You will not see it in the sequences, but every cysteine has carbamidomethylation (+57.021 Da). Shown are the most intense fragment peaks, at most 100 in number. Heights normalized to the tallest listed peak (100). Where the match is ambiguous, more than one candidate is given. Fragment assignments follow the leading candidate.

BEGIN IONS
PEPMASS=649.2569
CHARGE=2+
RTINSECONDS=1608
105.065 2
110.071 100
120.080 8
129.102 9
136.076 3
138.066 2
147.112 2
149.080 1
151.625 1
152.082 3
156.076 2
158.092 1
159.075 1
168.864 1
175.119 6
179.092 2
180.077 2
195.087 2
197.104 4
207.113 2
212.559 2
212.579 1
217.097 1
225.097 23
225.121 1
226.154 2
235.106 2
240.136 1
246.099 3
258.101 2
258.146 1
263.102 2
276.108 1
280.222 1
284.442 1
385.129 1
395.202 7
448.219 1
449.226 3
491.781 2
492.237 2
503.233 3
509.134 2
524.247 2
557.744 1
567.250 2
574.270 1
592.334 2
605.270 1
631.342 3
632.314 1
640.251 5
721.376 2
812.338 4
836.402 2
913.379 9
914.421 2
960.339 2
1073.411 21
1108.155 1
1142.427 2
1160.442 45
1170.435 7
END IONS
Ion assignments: 110.071 is H immonium, 136.076 is Y immonium, 158.092 is y1-NH3, 175.119 is y1, 197.104 is a2, 225.097 is b2, 385.129 is b3, 395.202 is y3, 524.247 is y4, 640.251 is precursor-H2O++, 812.338 is y6, 913.379 is y7, 960.339 is b8, 1073.411 is y8, 1142.427 is y9-H2O, 1160.442 is y9
Rank 1: HSCTCQEGYR
Confidence in the match: firm
Modifications: only the fixed ones | Explained intensity: 69% | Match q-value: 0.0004 | Source protein: Stabilin-2 (STAB2, Q8WWQ8) | Organism: Homo sapiens | Observed mass: 1296.499 Da | Order taken from the database: C5-Q6

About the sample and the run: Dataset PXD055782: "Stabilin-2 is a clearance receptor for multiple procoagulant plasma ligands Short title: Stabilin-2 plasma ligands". The sample was taken from Homo sapiens. Conditions of this sample: material: cultured cells incubated with human plasma; treatment: human plasma and biotin (TurboID proximity labeling); extract: streptavidin pull-down of biotinylated proteins. The enzyme used for digestion was trypsin. Acquired on Q Exactive with HCD.